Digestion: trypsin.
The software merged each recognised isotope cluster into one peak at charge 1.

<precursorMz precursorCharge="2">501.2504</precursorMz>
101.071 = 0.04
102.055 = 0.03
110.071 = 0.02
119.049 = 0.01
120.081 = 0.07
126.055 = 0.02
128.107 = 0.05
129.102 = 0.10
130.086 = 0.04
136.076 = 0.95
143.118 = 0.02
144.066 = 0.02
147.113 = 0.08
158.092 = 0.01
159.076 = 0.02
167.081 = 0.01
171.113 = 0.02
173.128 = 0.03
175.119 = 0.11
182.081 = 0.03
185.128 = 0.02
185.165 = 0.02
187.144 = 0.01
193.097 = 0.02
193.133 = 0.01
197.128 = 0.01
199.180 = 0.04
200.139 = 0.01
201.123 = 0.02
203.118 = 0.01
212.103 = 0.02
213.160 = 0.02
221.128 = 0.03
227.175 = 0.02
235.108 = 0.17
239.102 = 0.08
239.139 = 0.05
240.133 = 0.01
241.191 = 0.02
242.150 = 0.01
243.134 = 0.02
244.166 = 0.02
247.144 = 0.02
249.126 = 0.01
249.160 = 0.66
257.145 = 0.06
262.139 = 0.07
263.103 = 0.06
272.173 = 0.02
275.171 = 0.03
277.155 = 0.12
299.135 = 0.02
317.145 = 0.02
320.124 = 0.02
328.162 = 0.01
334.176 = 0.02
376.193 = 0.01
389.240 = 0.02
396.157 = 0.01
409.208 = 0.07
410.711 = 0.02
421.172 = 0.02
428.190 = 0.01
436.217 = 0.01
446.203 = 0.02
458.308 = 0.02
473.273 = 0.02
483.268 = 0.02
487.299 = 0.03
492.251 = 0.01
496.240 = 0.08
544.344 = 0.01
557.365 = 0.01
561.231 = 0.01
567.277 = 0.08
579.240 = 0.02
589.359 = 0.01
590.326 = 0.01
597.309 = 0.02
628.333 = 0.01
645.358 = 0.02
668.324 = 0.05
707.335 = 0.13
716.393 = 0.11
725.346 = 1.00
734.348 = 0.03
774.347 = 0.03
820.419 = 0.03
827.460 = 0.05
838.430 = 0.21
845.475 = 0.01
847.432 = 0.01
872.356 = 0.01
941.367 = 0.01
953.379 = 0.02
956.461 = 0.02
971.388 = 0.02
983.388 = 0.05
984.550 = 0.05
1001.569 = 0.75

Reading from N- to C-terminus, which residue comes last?
That is lysine (K).

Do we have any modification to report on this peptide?
No modifications to list.

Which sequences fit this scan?
1. YLGTASFDK | 99%

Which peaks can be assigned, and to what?
147.113 [y1] | 262.139 [y2] | 409.208 [y3] | 496.240 [y4] | 567.277 [y5] | 668.324 [y6] | 725.346 [y7] | 838.430 [y8] | 277.155 [b2] | 334.176 [b3] | 129.102 [y1-H2O] | 130.086 [y1-NH3] | 707.335 [y7-H2O] | 820.419 [y8-H2O] | 410.711 [y8-H2O^2] | 249.160 [a2] | 143.118 [internal LG-CO] | 159.076 [internal GT] | 171.113 [internal LG] | 235.108 [internal SF] | 263.103 [internal FD] | 317.145 [internal GTAS] | 421.172 [internal ASFD] | 120.081 [immonium F] | 136.076 [immonium Y]

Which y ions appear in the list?
y1, y2, y3, y4, y5, y6, y7 and y8.

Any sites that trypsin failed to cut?
Missed sites: 0.

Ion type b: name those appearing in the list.
b2 and b3.